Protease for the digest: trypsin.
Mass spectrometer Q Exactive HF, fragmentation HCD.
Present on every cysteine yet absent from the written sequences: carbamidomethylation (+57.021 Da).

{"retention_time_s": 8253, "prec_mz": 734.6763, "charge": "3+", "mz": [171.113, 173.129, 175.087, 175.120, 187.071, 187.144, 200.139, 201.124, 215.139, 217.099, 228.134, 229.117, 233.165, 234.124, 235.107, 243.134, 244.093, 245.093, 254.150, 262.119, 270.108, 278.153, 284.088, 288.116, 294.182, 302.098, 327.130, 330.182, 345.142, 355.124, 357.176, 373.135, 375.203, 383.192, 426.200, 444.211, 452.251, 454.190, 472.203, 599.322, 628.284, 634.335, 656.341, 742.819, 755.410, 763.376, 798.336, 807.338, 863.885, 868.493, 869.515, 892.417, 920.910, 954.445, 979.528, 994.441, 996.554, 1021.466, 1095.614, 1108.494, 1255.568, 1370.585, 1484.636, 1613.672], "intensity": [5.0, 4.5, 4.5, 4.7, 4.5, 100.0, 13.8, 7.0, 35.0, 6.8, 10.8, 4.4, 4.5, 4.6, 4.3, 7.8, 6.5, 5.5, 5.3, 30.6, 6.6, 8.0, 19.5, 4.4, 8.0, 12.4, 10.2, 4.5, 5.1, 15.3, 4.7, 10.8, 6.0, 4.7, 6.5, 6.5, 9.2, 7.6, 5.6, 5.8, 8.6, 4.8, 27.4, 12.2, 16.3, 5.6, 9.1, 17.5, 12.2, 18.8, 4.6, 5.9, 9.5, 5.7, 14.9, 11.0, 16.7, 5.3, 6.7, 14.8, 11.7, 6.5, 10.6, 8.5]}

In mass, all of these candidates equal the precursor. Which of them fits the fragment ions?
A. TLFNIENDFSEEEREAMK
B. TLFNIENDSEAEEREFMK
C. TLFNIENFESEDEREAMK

Chosen: A (TLFNIENDFSEEEREAMK). b and y ions matched to peaks: 17 for A, 12 for B and 12 for C.

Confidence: 99%
Peak annotations: 278.153 y2 | 634.335 y5 | 763.376 y6 | 892.417 y7 | 1021.466 y8 | 1108.494 y9 | 1255.568 y10 | 628.284 y10²⁺ | 1370.585 y11 | 1484.636 y12 | 742.819 y12²⁺ | 1613.672 y13 | 807.338 y13²⁺ | 863.885 y14²⁺ | 920.910 y15²⁺ | 994.441 y16²⁺ | 215.139 b2 | 798.336 y13-H2O²⁺ | 187.144 a2 | 200.139 int. NI-CO | 217.099 int. FS-H2O | 228.134 int. NI | 234.124 int. FN-CO | 235.107 int. FS | 243.134 int. IE | 244.093 int. EN | 262.119 int. FN | 357.176 int. NIE | 375.203 int. LFN | 472.203 int. IEND